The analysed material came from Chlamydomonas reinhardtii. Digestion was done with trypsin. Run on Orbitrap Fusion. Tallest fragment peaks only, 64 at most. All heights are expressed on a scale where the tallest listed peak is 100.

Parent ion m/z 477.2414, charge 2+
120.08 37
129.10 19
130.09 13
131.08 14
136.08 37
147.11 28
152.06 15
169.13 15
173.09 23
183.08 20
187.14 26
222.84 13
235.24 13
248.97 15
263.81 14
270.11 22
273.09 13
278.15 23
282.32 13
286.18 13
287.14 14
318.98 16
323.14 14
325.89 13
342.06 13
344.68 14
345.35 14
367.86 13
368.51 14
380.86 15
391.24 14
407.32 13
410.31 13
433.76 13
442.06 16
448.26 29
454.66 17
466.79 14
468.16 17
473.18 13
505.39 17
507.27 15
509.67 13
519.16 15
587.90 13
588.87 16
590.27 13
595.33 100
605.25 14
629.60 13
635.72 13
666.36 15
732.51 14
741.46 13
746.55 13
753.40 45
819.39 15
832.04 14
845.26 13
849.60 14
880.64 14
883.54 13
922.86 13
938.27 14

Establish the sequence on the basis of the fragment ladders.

The precursor is at m/z 477.2414, its charge is 2+, and its neutral mass is 952.468 Da.

Start at 19.018 (water plus a proton) and follow the y series from the C-terminus:
y1 147.11: +128.09 = K
y2 278.15: +131.04 = M
y3 391.24: +113.09 = L/I
y4 448.26: +57.02 = G
y5 595.33: +147.07 = F
y6 666.36: +71.03 = A
y7 753.40: +87.04 = S
Whole peptide (MH+) minus the last y ion: 200.08 = a gap that may be A + E, or C + P (this step gives no order)

Sequence with mass gaps: [200.08 Da]SAFGLMK. Leu and Ile weigh the same, so both are written L.

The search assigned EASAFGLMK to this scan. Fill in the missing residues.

200.08 = EA (calculated 200.080)
The whole peptide comes to 952.469 Da, against 952.468 measured.

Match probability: 99%
Peak assignments: imm(F) (120.08), y1-H2O (129.10), y1-NH3 (130.09), y1 (147.11), a2 (173.09), b2-H2O (183.08), b3-H2O (270.11), y2 (278.15), y3 (391.24), y4 (448.26), y5 (595.33), y6 (666.36), y7 (753.40)